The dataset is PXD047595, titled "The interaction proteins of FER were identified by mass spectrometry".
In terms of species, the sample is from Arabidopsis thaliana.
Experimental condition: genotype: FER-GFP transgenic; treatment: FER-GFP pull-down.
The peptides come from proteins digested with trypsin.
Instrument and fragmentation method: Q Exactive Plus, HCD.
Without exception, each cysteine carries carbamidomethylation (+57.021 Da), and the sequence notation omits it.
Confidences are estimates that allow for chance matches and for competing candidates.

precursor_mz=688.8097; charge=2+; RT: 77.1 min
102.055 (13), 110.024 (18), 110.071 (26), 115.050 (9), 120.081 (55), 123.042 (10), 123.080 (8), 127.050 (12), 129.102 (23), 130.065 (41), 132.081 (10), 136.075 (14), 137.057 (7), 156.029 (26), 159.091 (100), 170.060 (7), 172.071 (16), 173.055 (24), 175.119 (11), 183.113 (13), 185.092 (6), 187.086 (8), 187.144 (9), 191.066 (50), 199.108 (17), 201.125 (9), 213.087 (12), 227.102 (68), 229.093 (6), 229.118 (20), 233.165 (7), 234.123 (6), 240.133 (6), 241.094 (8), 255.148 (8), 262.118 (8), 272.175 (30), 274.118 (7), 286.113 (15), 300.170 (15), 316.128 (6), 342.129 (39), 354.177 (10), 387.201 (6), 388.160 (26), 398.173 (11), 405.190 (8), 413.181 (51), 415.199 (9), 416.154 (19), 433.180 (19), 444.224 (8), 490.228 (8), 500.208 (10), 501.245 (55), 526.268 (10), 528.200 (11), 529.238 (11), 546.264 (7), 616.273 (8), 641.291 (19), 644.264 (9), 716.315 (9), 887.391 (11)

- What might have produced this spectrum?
  1. GGGNFLDPEWLDG	99%

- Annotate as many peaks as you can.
  immonium E 102.055; b2 115.050; immonium F 120.081; immonium W 159.091; b3 172.071; y2-H2O 173.055; y2 191.066; internal GGN 229.093; b4 286.113; internal DPE 342.129; internal PEW 413.181; internal WLD 415.199; b5-NH3 416.154; b5 433.180; y4 490.228; b6-NH3 529.238; b6 546.264; internal PEWLD 641.291; b7-NH3 644.264; y6 716.315; b9 887.391